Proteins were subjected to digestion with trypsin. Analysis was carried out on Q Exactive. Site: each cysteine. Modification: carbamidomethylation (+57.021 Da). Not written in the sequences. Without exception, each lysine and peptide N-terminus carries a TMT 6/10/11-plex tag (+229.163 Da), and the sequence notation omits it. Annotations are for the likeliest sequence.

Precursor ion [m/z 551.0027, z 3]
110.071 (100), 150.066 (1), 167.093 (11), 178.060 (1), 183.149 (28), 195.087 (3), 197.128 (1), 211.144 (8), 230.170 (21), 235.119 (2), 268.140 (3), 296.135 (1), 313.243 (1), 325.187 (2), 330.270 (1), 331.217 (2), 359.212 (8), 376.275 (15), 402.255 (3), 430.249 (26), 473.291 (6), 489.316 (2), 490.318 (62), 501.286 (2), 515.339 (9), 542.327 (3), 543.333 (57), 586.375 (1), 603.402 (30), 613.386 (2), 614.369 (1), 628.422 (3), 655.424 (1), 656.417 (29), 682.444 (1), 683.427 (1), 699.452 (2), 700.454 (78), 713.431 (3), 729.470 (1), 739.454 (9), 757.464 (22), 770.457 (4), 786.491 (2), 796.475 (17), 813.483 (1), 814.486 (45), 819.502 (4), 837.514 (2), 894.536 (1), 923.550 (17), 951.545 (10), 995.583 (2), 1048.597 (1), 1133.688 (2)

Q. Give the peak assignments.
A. 110.071 (H immonium) | 167.093 (int. GH-CO) | 183.149 (int. PI-CO) | 195.087 (int. GH) | 211.144 (int. PI) | 230.170 (tag ion) | 235.119 (int. HP) | 296.135 (int. TGH) | 325.187 (int. PIN) | 331.217 (a1) | 359.212 (b1) | 376.275 (y1) | 402.255 (a2) | 430.249 (b2) | 473.291 (y2-NH3) | 490.318 (y2) | 515.339 (a3) | 543.333 (b3) | 586.375 (y3-NH3) | 603.402 (y3) | 628.422 (a4) | 656.417 (b4) | 682.444 (y4-H2O) | 683.427 (y4-NH3) | 700.454 (y4) | 729.470 (a5) | 739.454 (b5-H2O) | 757.464 (b5) | 786.491 (a6) | 796.475 (b6-H2O) | 814.486 (b6) | 837.514 (y5) | 894.536 (y6) | 923.550 (a7) | 951.545 (b7) | 995.583 (y7) | 1048.597 (b8)

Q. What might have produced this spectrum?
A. {"EAIITGHPINK": 0.99}

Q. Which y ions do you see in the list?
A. y1, y2, y3, y4, y5, y6 and y7.

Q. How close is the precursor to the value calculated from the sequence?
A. The expected m/z is 551.0030, making the error -0.5 ppm.